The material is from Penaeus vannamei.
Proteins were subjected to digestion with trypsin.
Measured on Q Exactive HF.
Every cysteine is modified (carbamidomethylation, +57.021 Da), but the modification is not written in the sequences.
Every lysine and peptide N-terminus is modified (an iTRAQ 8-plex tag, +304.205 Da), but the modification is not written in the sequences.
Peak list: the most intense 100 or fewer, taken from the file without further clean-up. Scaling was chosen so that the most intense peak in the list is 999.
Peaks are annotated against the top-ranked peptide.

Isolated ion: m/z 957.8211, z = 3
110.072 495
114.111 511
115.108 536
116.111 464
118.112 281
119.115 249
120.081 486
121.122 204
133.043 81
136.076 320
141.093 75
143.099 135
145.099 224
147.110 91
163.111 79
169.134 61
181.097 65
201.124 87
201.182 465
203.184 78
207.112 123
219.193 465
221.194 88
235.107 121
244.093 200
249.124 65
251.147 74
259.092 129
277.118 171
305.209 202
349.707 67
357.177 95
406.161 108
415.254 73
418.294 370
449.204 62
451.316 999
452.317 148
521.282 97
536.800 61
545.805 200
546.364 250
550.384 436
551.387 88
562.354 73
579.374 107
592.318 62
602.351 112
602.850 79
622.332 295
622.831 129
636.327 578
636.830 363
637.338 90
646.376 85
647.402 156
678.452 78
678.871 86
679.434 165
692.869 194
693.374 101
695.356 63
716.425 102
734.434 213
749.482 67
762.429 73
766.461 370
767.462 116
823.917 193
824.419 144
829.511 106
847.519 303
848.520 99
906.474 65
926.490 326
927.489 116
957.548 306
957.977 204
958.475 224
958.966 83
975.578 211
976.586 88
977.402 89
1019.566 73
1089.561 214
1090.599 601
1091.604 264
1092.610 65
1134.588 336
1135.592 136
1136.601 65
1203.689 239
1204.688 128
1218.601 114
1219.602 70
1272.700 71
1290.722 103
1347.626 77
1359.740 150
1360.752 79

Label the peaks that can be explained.
114.111 (tag reporter), 115.108 (tag reporter), 116.111 (tag reporter), 118.112 (tag reporter), 119.115 (tag reporter), 121.122 (tag reporter), 133.043 (immonium C(cam)), 136.076 (immonium Y), 201.124 (int. SI), 207.112 (int. SF-CO), 235.107 (int. SF), 244.093 (int. QD), 249.124 (int. FE-CO), 259.092 (int. EE), 277.118 (int. FE), 357.177 (int. IQD), 406.161 (int. FEE), 418.294 (b1+), 451.316 (y1+), 452.317 (y1+ iso1), 546.364 (b2+), 550.384 (y2+), 551.387 (y2+ iso1), 647.402 (b3+), 679.434 (y3+), 716.425 (b4-H2O+), 734.434 (b4+), 766.461 (y4+), 767.462 (y4+ iso1), 829.511 (b5-H2O+), 847.519 (b5+), 848.520 (b5+ iso1), 926.490 (y5+), 927.489 (y5+ iso1), 975.578 (b6+), 976.586 (b6+ iso1), 1089.561 (y6+), 1090.599 (b7+), 1091.604 (b7+ iso1), 1092.610 (b7+ iso2), 1203.689 (b8+), 1204.688 (b8+ iso1), 1218.601 (y7+), 1219.602 (y7+ iso1), 1272.700 (b9-H2O+), 1290.722 (b9+), 1347.626 (y8+), 1359.740 (b10-H2O+), 1360.752 (b10-H2O+ iso1)

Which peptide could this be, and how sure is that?
- LQTSIQDLSSFEEYCSEVK, 99%